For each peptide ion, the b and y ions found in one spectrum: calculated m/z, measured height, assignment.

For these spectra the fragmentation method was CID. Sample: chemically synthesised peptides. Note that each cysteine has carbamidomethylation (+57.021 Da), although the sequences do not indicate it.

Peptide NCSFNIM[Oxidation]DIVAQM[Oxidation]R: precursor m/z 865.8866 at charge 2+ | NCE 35
	275.0808=80 = b2
	322.1544=80 = y2
	362.1129=30 = b3
	450.2129=280 = y3
	498.2361=10 = y8(2+)
	509.1813=20 = b4
	521.2501=1000 = y4
	611.7996=20 = y10(2+)
	620.3185=620 = y5
	623.2242=70 = b5
	685.3338=30 = y11(2+)
	728.8498=60 = y12(2+)
	733.4025=170 = y6
	736.3083=240 = b6
	808.8651=140 = y13(2+)
	848.4294=480 = y7
	883.3437=50 = b7
	995.4648=650 = y8
	998.3706=110 = b8
	1108.5490=210 = y9
	1111.4547=250 = b9
	1210.5231=540 = b10
	1222.5918=390 = y10
	1281.5602=180 = b11
	1369.6603=160 = y11
	1409.6188=110 = b12
	1456.6923=210 = y12
	1556.6542=50 = b13

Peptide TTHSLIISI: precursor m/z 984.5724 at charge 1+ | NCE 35
	427.1936=40 = b4
	540.2776=180 = b5
	653.3617=640 = b6
	766.4457=1000 = b7
	782.4771=90 = y7
	853.4778=510 = b8

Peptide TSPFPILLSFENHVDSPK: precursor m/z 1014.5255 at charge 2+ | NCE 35
	331.1976=40 = y3
	446.2245=20 = y4
	545.2930=30 = y5
	643.3450=20 = b6
	682.3519=40 = y6
	693.3566=30 = y12(2+)
	756.4291=30 = b7
	796.3948=90 = y7
	798.4250=530 = y14(2+)
	869.5131=60 = b8
	871.9592=30 = y15(2+)
	920.4856=1000 = y16(2+)
	925.4374=110 = y8
	956.5452=30 = b9
	964.0016=40 = y17(2+)
	1072.5059=200 = y9
	1103.6135=20 = b10
	1159.5378=600 = y10
	1232.6561=20 = b11
	1272.6219=330 = y11
	1346.6991=10 = b12
	1385.7059=240 = y12
	1483.7579=40 = b13
	1498.7900=40 = y13
	1582.8264=40 = b14
	1595.8428=300 = y14
	1697.8534=130 = b15
	1742.9113=30 = y15
	1784.8854=40 = b16

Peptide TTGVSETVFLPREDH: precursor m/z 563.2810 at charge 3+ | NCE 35
	203.1026=41 = b2
	359.1925=31 = b4
	383.6957=20 = y6(2+)
	457.2299=20 = y7(2+)
	506.7642=20 = y8(2+)
	557.2880=31 = y9(2+)
	621.8093=51 = y10(2+)
	653.3002=41 = y5
	665.3253=418 = y11(2+)
	714.8595=71 = y12(2+)
	743.3702=1000 = y13(2+)
	766.3842=61 = y6
	775.3832=10 = b8
	793.8941=31 = y14(2+)
	913.4526=31 = y7

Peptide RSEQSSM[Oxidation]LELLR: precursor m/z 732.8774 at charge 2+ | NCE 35
	244.1404=75 = b2
	288.2030=75 = y2
	373.1830=575 = b3
	401.2871=1000 = y3
	411.6742=75 = b7(2+)
	439.2442=75 = y7(2+)
	468.2162=100 = b8(2+)
	501.2416=150 = b4
	530.3297=75 = y4
	532.7375=175 = b9(2+)
	588.2736=200 = b5
	589.2795=175 = b10(2+)
	643.4138=125 = y5
	645.8215=100 = b11(2+)
	675.3057=100 = b6
	822.3411=150 = b7
	877.4811=50 = y7
	935.4251=125 = b8
	964.5132=100 = y8
	1064.4677=775 = b9
	1092.5718=375 = y9
	1177.5518=325 = b10
	1221.6144=50 = y10
	1290.6359=550 = b11
	1308.6464=225 = y11

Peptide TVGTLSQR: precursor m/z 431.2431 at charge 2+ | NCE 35
	175.1190=90 = y1
	201.1234=300 = b2
	258.1448=30 = b3
	303.1775=50 = y2
	331.1850=60 = y6(2+)
	359.1925=80 = b4
	380.7192=30 = y7(2+)
	390.2096=130 = y3
	472.2766=40 = b5
	503.2936=140 = y4
	559.3086=30 = b6
	604.3413=40 = y5
	661.3628=1000 = y6
	687.3672=20 = b7

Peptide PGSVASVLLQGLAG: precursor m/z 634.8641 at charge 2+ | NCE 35
	242.1135=20 = b3
	317.1819=40 = y4
	341.1819=30 = b4
	412.2191=70 = b5
	445.2405=140 = y5
	499.2511=70 = b6
	558.3246=180 = y6
	598.3195=1000 = b7
	671.4086=360 = y7
	711.4036=170 = b8
	770.4771=40 = y8
	824.4876=130 = b9
	857.5091=70 = y9
	928.5462=40 = y10
	952.5462=150 = b10
	1009.5677=110 = b11
	1027.6146=20 = y11
	1122.6517=100 = b12

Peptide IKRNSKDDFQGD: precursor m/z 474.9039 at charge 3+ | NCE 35
	134.0448=10 = y1
	191.0663=200 = y2
	319.1248=20 = y3
	364.2323=30 = b6(2+)
	412.6747=30 = y7(2+)
	421.7458=90 = b7(2+)
	466.1932=30 = y4
	479.2592=80 = b8(2+)
	552.7935=250 = b9(2+)
	581.2202=30 = y5
	591.2627=30 = y10(2+)
	599.3624=20 = b5
	616.8228=1000 = b10(2+)
	645.3335=310 = b11(2+)
	655.3102=40 = y11(2+)

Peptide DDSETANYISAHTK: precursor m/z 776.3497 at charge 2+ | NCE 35
	231.0612=30 = b2
	248.1605=90 = y2
	318.0932=100 = b3
	385.2194=210 = y3
	447.1358=60 = b4
	456.2565=200 = y4
	467.2431=20 = y8(2+)
	502.7616=50 = y9(2+)
	543.2885=1000 = y5
	548.1835=120 = b5
	553.2855=70 = y10(2+)
	617.8068=140 = y11(2+)
	619.2206=140 = b6
	652.7731=480 = b12(2+)
	656.3726=710 = y6
	661.3228=410 = y12(2+)
	703.2969=30 = b13(2+)
	718.8362=190 = y13(2+)
	733.2635=90 = b7
	819.4359=560 = y7
	896.3268=290 = b8
	933.4789=880 = y8
	1004.5160=690 = y9
	1009.4109=180 = b9
	1096.4429=40 = b10
	1105.5636=600 = y10
	1167.4800=30 = b11
	1234.6062=60 = y11
	1304.5389=180 = b12
	1321.6383=20 = y12
	1405.5867=80 = b13

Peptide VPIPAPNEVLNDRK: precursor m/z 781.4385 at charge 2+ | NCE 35
	303.2139=40 = y2
	310.2125=40 = b3
	478.3024=40 = b5
	532.2838=20 = y4
	542.7909=190 = y9(2+)
	575.3552=10 = b6
	578.3094=20 = y10(2+)
	626.8359=1000 = y11(2+)
	645.3679=30 = y5
	683.3779=170 = y12(2+)
	689.3981=30 = b7
	708.3857=30 = b13(2+)
	731.9042=90 = y13(2+)
	744.4363=40 = y6
	873.4789=20 = y7
	1030.5931=40 = b10
	1084.5746=120 = y9
	1155.6117=30 = y10
	1252.6644=360 = y11
	1259.6631=40 = b12
	1365.7485=30 = y12
	1415.7642=30 = b13